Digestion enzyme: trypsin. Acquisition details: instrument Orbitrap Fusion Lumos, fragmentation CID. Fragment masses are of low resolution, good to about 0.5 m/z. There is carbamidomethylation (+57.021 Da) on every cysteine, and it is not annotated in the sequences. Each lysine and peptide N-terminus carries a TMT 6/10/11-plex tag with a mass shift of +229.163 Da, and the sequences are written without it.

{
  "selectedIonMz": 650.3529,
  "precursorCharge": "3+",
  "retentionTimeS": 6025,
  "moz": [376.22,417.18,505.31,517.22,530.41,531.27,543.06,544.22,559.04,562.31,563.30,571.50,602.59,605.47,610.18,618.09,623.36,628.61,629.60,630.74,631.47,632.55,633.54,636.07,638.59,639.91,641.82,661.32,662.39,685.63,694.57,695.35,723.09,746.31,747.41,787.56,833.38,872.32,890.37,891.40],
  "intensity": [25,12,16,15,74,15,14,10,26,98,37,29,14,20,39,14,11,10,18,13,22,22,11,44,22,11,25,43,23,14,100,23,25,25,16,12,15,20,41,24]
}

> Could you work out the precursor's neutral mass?
Neutral mass: 1948.037 Da; formula: (m/z − 1.00728) × 3.

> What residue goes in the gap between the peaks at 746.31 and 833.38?
The residue matching the gap of 87.07 is serine (S), residue mass 87.03.

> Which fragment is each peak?
y(1) +K: 376.22
y(2) +E: 505.31
y(3) +G: 562.31
y(4) +V: 661.32
y(8)^2: 530.41
y(9)^2 +G: 559.04
y(10)^2 +S: 602.59
b(3) +TGE: 517.22
b(6) +TGA: 746.31
b(7) +S: 833.38
b(8) +G: 890.37
b(11)^2 +PPG: 571.50
b(13)^2 +FV: 694.57
b(14)^2 +G: 723.09
b(15)^2 +E: 787.56
y(3)+i: 563.30
y(4)+i: 662.39
b(8)+i: 891.40

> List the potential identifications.
TGETGASGPPGFVGEK
Confidence: near certain

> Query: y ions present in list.
y1, y2, y3, y4, y8, y9 and y10.

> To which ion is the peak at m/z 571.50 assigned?
m/z 571.50 is due to b(11)^2, that is, the first 11 residues (TGETGASGPPG), charge 2+.

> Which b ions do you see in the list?
b3, b6, b7, b8, b11, b13, b14 and b15.